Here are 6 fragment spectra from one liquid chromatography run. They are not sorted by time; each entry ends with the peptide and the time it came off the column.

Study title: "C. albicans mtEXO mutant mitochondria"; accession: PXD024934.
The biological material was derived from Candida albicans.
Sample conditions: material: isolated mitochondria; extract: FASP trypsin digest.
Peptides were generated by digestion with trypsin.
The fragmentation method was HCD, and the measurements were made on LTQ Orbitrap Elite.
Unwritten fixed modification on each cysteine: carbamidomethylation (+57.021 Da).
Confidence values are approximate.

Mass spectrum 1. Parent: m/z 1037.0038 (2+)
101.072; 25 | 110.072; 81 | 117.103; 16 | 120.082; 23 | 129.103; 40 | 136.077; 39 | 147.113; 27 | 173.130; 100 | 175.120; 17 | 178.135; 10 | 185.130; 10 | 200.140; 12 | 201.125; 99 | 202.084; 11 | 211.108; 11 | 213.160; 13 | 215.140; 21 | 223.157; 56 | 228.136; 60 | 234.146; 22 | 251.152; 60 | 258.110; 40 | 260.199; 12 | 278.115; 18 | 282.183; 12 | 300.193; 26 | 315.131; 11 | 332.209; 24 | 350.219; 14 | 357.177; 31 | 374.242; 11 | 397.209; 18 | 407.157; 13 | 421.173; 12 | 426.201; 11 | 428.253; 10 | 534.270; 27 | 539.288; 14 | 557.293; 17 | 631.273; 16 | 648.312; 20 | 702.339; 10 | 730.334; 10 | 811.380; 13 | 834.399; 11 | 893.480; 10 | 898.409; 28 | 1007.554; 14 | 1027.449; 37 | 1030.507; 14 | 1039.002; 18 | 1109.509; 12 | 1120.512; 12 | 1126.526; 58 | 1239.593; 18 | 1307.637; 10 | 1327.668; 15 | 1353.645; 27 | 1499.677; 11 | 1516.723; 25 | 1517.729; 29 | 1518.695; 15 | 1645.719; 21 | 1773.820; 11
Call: SIVQEYNIVESYNHYSK
Reliability: high
Fragment ions:
101.072; 25 "Q immonium" | 110.072; 81 "H immonium" | 117.103; 16 "?" | 120.082; 23 "?" | 129.103; 40 "y1-H2O+" | 136.077; 39 "Y immonium" | 147.113; 27 "y1+" | 173.130; 100 "a2+" | 175.120; 17 "?" | 178.135; 10 "?" | 185.130; 10 "?" | 200.140; 12 "internal VQ-CO" | 201.125; 99 "b2+" | 202.084; 11 "?" | 211.108; 11 "?" | 213.160; 13 "internal IV" | 215.140; 21 "?" | 223.157; 56 "?" | 228.136; 60 "internal VQ" | 234.146; 22 "y2+" | 251.152; 60 "?" | 258.110; 40 "internal QE" | 260.199; 12 "?" | 278.115; 18 "internal YN" | 282.183; 12 "b3-H2O+" | 300.193; 26 "b3+" | 315.131; 11 "?" | 332.209; 24 "?" | 350.219; 14 "?" | 357.177; 31 "internal VQE" | 374.242; 11 "?" | 397.209; 18 "y3+" | 407.157; 13 "internal EYN" | 421.173; 12 "internal QEY" | 426.201; 11 "?" | 428.253; 10 "b4+" | 534.270; 27 "y4+" | 539.288; 14 "b5-H2O+" | 557.293; 17 "b5+" | 631.273; 16 "?" | 648.312; 20 "y5+" | 702.339; 10 "b6-H2O+" | 730.334; 10 "?" | 811.380; 13 "y6+" | 834.399; 11 "b7+" | 893.480; 10 "?" | 898.409; 28 "y7+" | 1007.554; 14 "?" | 1027.449; 37 "y8+" | 1030.507; 14 "?" | 1039.002; 18 "?" | 1109.509; 12 "y9-NH3+" | 1120.512; 12 "?" | 1126.526; 58 "y9+" | 1239.593; 18 "y10+" | 1307.637; 10 "?" | 1327.668; 15 "?" | 1353.645; 27 "y11+" | 1499.677; 11 "y12-NH3+" | 1516.723; 25 "y12+" | 1517.729; 29 "y12+ 13C" | 1518.695; 15 "?" | 1645.719; 21 "?" | 1773.820; 11 "y14+"
tR = 110.0 min

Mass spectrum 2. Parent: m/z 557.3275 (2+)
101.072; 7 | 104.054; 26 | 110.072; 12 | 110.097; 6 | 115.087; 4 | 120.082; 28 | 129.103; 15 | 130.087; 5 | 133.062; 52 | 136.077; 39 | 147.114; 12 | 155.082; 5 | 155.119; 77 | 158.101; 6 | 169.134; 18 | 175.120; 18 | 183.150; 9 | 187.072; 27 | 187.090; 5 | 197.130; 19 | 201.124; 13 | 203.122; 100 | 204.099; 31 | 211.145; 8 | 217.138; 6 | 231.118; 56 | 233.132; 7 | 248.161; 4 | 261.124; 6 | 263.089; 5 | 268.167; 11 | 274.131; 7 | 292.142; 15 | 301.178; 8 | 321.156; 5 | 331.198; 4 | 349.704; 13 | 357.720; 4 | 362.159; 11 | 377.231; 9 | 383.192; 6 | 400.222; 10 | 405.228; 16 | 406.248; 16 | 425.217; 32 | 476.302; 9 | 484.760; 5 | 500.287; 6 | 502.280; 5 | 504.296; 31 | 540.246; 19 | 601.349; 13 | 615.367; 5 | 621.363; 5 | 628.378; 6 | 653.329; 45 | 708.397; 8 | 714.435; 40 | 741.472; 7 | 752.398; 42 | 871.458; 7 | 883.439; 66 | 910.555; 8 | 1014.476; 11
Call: GPHIVPLPVAN
Reliability: high
Fragment ions:
101.072; 7 "?" | 104.054; 26 "?" | 110.072; 12 "H immonium" | 110.097; 6 "?" | 115.087; 4 "?" | 120.082; 28 "?" | 129.103; 15 "?" | 130.087; 5 "?" | 133.062; 52 "y1+" | 136.077; 39 "?" | 147.114; 12 "?" | 155.082; 5 "b2+" | 155.119; 77 "?" | 158.101; 6 "?" | 169.134; 18 "?" | 175.120; 18 "?" | 183.150; 9 "?" | 187.072; 27 "y2-NH3+" | 187.090; 5 "?" | 197.130; 19 "?" | 201.124; 13 "?" | 203.122; 100 "?" | 204.099; 31 "y2+" | 211.145; 8 "?" | 217.138; 6 "?" | 231.118; 56 "?" | 233.132; 7 "?" | 248.161; 4 "?" | 261.124; 6 "?" | 263.089; 5 "?" | 268.167; 11 "internal PVA" | 274.131; 7 "b3-H2O+" | 292.142; 15 "b3+" | 301.178; 8 "b6++" | 321.156; 5 "?" | 331.198; 4 "?" | 349.704; 13 "?" | 357.720; 4 "b7++" | 362.159; 11 "?" | 377.231; 9 "a4+" | 383.192; 6 "y4-NH3+" | 400.222; 10 "y4+" | 405.228; 16 "b4+" | 406.248; 16 "b8++" | 425.217; 32 "?" | 476.302; 9 "a5+" | 484.760; 5 "?" | 500.287; 6 "?" | 502.280; 5 "?" | 504.296; 31 "b5+" | 540.246; 19 "?" | 601.349; 13 "b6+" | 615.367; 5 "?" | 621.363; 5 "?" | 628.378; 6 "?" | 653.329; 45 "?" | 708.397; 8 "?" | 714.435; 40 "b7+" | 741.472; 7 "?" | 752.398; 42 "?" | 871.458; 7 "?" | 883.439; 66 "?" | 910.555; 8 "b9+" | 1014.476; 11 "?"
tR = 78.7 min

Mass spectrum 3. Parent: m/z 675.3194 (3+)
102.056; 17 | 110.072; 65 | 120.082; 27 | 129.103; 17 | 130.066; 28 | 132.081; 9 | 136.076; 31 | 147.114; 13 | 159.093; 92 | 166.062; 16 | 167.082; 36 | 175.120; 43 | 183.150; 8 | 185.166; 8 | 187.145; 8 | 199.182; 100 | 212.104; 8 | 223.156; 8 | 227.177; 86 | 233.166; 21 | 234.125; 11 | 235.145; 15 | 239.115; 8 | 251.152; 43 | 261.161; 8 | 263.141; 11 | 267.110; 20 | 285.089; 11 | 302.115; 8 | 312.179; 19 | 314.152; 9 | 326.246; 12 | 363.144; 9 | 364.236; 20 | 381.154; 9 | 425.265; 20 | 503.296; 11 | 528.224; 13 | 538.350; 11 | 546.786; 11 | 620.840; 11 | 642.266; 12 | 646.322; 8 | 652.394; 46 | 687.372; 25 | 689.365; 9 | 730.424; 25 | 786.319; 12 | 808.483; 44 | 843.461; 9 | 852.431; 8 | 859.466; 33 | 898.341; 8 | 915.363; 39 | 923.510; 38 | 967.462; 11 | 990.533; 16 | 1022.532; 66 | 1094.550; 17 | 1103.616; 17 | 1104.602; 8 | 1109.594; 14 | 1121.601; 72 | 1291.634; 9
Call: HENFNSGEWN[+0.9840]GVNLLHR
Reliability: high
Fragment ions:
102.056; 17 "E immonium" | 110.072; 65 "H immonium" | 120.082; 27 "F immonium" | 129.103; 17 "?" | 130.066; 28 "?" | 132.081; 9 "?" | 136.076; 31 "?" | 147.114; 13 "?" | 159.093; 92 "W immonium" | 166.062; 16 "?" | 167.082; 36 "?" | 175.120; 43 "y1+" | 183.150; 8 "?" | 185.166; 8 "?" | 187.145; 8 "?" | 199.182; 100 "?" | 212.104; 8 "?" | 223.156; 8 "?" | 227.177; 86 "?" | 233.166; 21 "?" | 234.125; 11 "?" | 235.145; 15 "?" | 239.115; 8 "a2+" | 251.152; 43 "?" | 261.161; 8 "?" | 263.141; 11 "?" | 267.110; 20 "b2+" | 285.089; 11 "?" | 302.115; 8 "?" | 312.179; 19 "y2+" | 314.152; 9 "?" | 326.246; 12 "?" | 363.144; 9 "b3-H2O+" | 364.236; 20 "internal LLH" | 381.154; 9 "b3+" | 425.265; 20 "y3+" | 503.296; 11 "?" | 528.224; 13 "b4+" | 538.350; 11 "y4+" | 546.786; 11 "y9-NH3++" | 620.840; 11 "?" | 642.266; 12 "b5+" | 646.322; 8 "?" | 652.394; 46 "y5+" | 687.372; 25 "?" | 689.365; 9 "?" | 730.424; 25 "?" | 786.319; 12 "b7+" | 808.483; 44 "y7+" | 843.461; 9 "?" | 852.431; 8 "?" | 859.466; 33 "?" | 898.341; 8 "b8-NH3+" | 915.363; 39 "b8+" | 923.510; 38 "y8+" | 967.462; 11 "?" | 990.533; 16 "?" | 1022.532; 66 "?" | 1094.550; 17 "?" | 1103.616; 17 "?" | 1104.602; 8 "?" | 1109.594; 14 "y9+" | 1121.601; 72 "?" | 1291.634; 9 "?"
tR = 85.5 min

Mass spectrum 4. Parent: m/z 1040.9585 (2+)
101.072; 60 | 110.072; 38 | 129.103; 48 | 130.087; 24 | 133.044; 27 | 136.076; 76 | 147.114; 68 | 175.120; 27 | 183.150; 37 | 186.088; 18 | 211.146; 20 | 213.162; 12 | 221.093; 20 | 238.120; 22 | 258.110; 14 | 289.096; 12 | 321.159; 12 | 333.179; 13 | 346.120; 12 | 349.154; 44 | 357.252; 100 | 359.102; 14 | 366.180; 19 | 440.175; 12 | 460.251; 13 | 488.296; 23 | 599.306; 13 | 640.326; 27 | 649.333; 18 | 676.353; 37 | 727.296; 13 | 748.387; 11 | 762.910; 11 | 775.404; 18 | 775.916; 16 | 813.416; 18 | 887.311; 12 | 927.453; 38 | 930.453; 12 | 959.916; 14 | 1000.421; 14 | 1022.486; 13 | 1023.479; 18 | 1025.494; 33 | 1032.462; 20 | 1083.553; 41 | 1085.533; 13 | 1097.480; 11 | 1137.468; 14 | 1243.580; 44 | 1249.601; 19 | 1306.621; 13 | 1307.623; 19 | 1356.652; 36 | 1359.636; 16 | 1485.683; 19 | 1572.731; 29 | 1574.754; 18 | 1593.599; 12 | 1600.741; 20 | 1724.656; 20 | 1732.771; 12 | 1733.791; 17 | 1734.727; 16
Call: YGQCSELCGVNHGMMPIK
Reliability: high
Fragment ions:
101.072; 60 "Q immonium" | 110.072; 38 "H immonium" | 129.103; 48 "y1-H2O+" | 130.087; 24 "y1-NH3+" | 133.044; 27 "C(cam) immonium" | 136.076; 76 "Y immonium" | 147.114; 68 "y1+" | 175.120; 27 "?" | 183.150; 37 "internal PI-CO" | 186.088; 18 "internal GQ" | 211.146; 20 "internal PI" | 213.162; 12 "?" | 221.093; 20 "b2+" | 238.120; 22 "?" | 258.110; 14 "?" | 289.096; 12 "internal QC" | 321.159; 12 "a3+" | 333.179; 13 "?" | 346.120; 12 "internal GQC" | 349.154; 44 "b3+" | 357.252; 100 "y3+" | 359.102; 14 "?" | 366.180; 19 "?" | 440.175; 12 "internal NHGM" | 460.251; 13 "?" | 488.296; 23 "y4+" | 599.306; 13 "?" | 640.326; 27 "?" | 649.333; 18 "?" | 676.353; 37 "y6+" | 727.296; 13 "?" | 748.387; 11 "?" | 762.910; 11 "?" | 775.404; 18 "?" | 775.916; 16 "?" | 813.416; 18 "y7+" | 887.311; 12 "?" | 927.453; 38 "y8+" | 930.453; 12 "?" | 959.916; 14 "?" | 1000.421; 14 "?" | 1022.486; 13 "?" | 1023.479; 18 "?" | 1025.494; 33 "?" | 1032.462; 20 "p-NH3++" | 1083.553; 41 "y10+" | 1085.533; 13 "?" | 1097.480; 11 "?" | 1137.468; 14 "?" | 1243.580; 44 "y11+" | 1249.601; 19 "?" | 1306.621; 13 "?" | 1307.623; 19 "?" | 1356.652; 36 "y12+" | 1359.636; 16 "?" | 1485.683; 19 "y13+" | 1572.731; 29 "y14+" | 1574.754; 18 "?" | 1593.599; 12 "b14+" | 1600.741; 20 "?" | 1724.656; 20 "b15+" | 1732.771; 12 "y15+" | 1733.791; 17 "?" | 1734.727; 16 "?"
tR = 88.7 min

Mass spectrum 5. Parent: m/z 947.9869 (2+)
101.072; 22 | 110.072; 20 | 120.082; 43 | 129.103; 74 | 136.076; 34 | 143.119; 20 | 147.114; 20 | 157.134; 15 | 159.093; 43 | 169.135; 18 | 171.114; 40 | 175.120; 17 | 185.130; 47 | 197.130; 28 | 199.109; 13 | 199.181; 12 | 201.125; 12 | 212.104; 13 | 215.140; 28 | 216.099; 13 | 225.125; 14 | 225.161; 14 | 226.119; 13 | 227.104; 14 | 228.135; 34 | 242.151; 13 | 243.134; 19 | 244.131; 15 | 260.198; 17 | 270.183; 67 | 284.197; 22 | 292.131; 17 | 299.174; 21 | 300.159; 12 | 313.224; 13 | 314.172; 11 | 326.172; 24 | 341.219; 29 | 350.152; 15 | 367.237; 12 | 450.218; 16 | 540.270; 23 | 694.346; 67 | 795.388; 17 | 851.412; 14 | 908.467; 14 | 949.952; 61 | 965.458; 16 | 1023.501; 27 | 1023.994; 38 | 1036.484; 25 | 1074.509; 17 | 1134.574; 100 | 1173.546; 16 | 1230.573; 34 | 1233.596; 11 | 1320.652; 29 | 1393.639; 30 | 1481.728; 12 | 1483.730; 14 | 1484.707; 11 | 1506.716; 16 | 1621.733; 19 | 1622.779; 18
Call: IAVQYWPELTPESSFK
Reliability: high
Fragment ions:
101.072; 22 "Q immonium" | 110.072; 20 "?" | 120.082; 43 "F immonium" | 129.103; 74 "y1-H2O+" | 136.076; 34 "Y immonium" | 143.119; 20 "?" | 147.114; 20 "y1+" | 157.134; 15 "a2+" | 159.093; 43 "W immonium" | 169.135; 18 "?" | 171.114; 40 "?" | 175.120; 17 "?" | 185.130; 47 "b2+" | 197.130; 28 "?" | 199.109; 13 "?" | 199.181; 12 "?" | 201.125; 12 "?" | 212.104; 13 "?" | 215.140; 28 "?" | 216.099; 13 "?" | 225.125; 14 "?" | 225.161; 14 "?" | 226.119; 13 "?" | 227.104; 14 "?" | 228.135; 34 "?" | 242.151; 13 "?" | 243.134; 19 "?" | 244.131; 15 "?" | 260.198; 17 "?" | 270.183; 67 "?" | 284.197; 22 "b3+" | 292.131; 17 "?" | 299.174; 21 "internal AVQ" | 300.159; 12 "?" | 313.224; 13 "?" | 314.172; 11 "?" | 326.172; 24 "?" | 341.219; 29 "?" | 350.152; 15 "?" | 367.237; 12 "?" | 450.218; 16 "?" | 540.270; 23 "?" | 694.346; 67 "y6+" | 795.388; 17 "y7+" | 851.412; 14 "?" | 908.467; 14 "y8+" | 949.952; 61 "?" | 965.458; 16 "?" | 1023.501; 27 "?" | 1023.994; 38 "?" | 1036.484; 25 "?" | 1074.509; 17 "?" | 1134.574; 100 "y10+" | 1173.546; 16 "?" | 1230.573; 34 "?" | 1233.596; 11 "?" | 1320.652; 29 "y11+" | 1393.639; 30 "?" | 1481.728; 12 "?" | 1483.730; 14 "y12+" | 1484.707; 11 "?" | 1506.716; 16 "?" | 1621.733; 19 "?" | 1622.779; 18 "?"
tR = 125.4 min

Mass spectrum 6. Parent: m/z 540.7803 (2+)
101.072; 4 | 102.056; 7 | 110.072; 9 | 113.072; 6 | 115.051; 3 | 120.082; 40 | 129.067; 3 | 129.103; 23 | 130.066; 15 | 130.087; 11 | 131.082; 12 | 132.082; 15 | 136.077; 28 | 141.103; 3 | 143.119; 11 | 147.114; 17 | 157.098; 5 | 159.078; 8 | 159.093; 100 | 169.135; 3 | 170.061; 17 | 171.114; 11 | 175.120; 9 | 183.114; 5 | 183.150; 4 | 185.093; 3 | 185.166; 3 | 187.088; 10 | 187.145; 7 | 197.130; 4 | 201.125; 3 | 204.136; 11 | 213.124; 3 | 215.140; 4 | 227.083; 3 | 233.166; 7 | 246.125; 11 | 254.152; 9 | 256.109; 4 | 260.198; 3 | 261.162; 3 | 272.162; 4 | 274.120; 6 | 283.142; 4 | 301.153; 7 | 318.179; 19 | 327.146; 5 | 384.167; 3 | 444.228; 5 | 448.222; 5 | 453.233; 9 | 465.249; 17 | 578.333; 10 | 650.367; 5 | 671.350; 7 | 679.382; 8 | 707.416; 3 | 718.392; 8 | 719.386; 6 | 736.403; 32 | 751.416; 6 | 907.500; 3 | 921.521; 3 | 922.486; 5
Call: ASWGTLFNGK
Reliability: high
Fragment ions:
101.072; 4 "?" | 102.056; 7 "?" | 110.072; 9 "?" | 113.072; 6 "?" | 115.051; 3 "?" | 120.082; 40 "F immonium" | 129.067; 3 "?" | 129.103; 23 "y1-H2O+" | 130.066; 15 "?" | 130.087; 11 "y1-NH3+" | 131.082; 12 "a2+" | 132.082; 15 "?" | 136.077; 28 "?" | 141.103; 3 "?" | 143.119; 11 "?" | 147.114; 17 "y1+" | 157.098; 5 "?" | 159.078; 8 "b2+" | 159.093; 100 "W immonium" | 169.135; 3 "?" | 170.061; 17 "?" | 171.114; 11 "?" | 175.120; 9 "?" | 183.114; 5 "?" | 183.150; 4 "?" | 185.093; 3 "?" | 185.166; 3 "?" | 187.088; 10 "?" | 187.145; 7 "internal TL-CO" | 197.130; 4 "internal TL-H2O" | 201.125; 3 "?" | 204.136; 11 "y2+" | 213.124; 3 "?" | 215.140; 4 "internal TL" | 227.083; 3 "?" | 233.166; 7 "internal LF-CO" | 246.125; 11 "internal SW-CO" | 254.152; 9 "internal GTL-H2O" | 256.109; 4 "internal SW-H2O" | 260.198; 3 "?" | 261.162; 3 "internal LF" | 272.162; 4 "internal GTL" | 274.120; 6 "internal SW" | 283.142; 4 "?" | 301.153; 7 "y3-NH3+" | 318.179; 19 "y3+" | 327.146; 5 "b3-H2O+" | 384.167; 3 "b4-H2O+" | 444.228; 5 "?" | 448.222; 5 "y4-NH3+" | 453.233; 9 "y8-NH3++" | 465.249; 17 "y4+" | 578.333; 10 "y5+" | 650.367; 5 "?" | 671.350; 7 "?" | 679.382; 8 "y6+" | 707.416; 3 "?" | 718.392; 8 "y7-H2O+" | 719.386; 6 "?" | 736.403; 32 "y7+" | 751.416; 6 "?" | 907.500; 3 "?" | 921.521; 3 "?" | 922.486; 5 "y8+"
tR = 90.7 min